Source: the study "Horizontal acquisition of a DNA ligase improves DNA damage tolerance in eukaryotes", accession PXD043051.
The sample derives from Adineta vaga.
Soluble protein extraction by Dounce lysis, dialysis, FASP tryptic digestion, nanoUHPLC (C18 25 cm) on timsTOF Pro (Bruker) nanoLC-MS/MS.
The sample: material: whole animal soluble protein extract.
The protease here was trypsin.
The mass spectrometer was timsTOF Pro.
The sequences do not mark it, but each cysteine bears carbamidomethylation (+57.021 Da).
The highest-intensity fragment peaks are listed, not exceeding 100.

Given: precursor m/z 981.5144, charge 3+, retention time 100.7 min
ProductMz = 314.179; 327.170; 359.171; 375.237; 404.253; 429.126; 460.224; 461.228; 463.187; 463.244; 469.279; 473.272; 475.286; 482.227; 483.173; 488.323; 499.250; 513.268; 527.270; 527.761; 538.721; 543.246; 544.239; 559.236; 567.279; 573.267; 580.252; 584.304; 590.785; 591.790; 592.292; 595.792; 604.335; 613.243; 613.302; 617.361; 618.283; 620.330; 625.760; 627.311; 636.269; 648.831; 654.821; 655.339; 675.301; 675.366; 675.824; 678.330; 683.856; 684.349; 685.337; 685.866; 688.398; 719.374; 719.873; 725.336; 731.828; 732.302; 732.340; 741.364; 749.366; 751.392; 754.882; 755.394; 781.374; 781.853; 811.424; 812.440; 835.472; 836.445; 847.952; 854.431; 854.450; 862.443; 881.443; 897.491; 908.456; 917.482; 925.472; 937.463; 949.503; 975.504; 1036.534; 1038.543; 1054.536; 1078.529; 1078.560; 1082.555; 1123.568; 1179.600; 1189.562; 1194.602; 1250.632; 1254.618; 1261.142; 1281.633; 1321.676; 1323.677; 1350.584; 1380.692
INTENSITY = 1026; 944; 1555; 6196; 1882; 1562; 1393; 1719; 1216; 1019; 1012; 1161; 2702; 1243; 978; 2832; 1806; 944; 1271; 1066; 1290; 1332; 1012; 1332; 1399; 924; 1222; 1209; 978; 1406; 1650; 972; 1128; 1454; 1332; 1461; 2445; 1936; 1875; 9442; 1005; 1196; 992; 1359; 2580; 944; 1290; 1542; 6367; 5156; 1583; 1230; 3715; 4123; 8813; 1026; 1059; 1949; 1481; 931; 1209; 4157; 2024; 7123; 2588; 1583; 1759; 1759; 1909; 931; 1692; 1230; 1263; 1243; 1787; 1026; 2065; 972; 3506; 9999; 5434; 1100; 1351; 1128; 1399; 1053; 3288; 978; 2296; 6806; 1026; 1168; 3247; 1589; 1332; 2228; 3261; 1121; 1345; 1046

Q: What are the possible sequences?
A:
1. AQIGENAGLAQEALAALAATENFAEISLR (confident)

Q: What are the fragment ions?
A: 375.237 = y3 +SLR; 488.323 = y4 +I; 617.361 = y5 +E; 688.398 = y6 +A; 835.472 = y7 +F; 949.503 = y8 +N; 1078.560 = y9 +E; 1179.600 = y10 +T; 1250.632 = y11 +A; 1321.676 = y12 +A; 499.250 = b5; 613.302 = b6 +N; 741.364 = b8 +AG; 854.431 = b9 +L; 925.472 = b10 +A; 836.445 = y16-H2O 2+; 1036.534 = y20-NH3 2+; 482.227 = b5-NH3; 908.456 = b10-NH3; 975.504 = precursor-H2O 3+